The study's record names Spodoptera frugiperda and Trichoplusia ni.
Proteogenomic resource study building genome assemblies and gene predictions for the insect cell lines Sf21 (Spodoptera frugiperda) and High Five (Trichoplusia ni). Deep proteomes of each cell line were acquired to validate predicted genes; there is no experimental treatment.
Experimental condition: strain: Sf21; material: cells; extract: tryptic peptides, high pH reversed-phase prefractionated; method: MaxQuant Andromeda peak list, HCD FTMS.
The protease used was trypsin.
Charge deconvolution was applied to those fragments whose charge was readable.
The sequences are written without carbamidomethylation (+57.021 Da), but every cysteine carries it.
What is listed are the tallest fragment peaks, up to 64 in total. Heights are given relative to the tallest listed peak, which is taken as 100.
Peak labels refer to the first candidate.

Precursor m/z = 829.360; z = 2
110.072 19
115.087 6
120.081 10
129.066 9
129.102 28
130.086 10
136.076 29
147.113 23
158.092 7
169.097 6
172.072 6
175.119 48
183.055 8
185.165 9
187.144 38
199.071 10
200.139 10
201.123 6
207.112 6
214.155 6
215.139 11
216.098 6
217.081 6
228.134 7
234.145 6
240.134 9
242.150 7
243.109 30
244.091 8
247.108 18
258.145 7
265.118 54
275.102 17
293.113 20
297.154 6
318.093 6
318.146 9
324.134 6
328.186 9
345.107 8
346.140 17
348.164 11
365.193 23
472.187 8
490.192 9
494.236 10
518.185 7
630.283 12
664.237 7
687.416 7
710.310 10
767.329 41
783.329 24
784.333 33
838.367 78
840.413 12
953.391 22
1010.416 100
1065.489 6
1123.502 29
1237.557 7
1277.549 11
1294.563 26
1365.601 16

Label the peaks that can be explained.
y1	175.119
y2	365.193
y3	494.236
y5	710.310
y6	767.329
y7	838.367
y8	953.391
y9	1010.416
y10	1123.502
y12	1294.563
y13	1365.601
b2	293.113
y1-NH3	158.092
y2-NH3	348.164
y12-NH3	1277.549
b2-H2O	275.102
b3-H2O	346.140
b5-NH3	518.185
b6-H2O	630.283
a2	265.118
int(AG)	129.066
int(GN)	172.072
int(SE-H2O)	199.071
int(NL-CO)	200.139
int(AGS)	216.098
int(SE)	217.081
int(NL)	228.134
int(AGN)	243.109
int(GDA)	244.091
Imm-Y	136.076

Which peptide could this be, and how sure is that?
EYAGNLGDAGSEEW[Trp->Kynurenin]R
How sure: high, 90%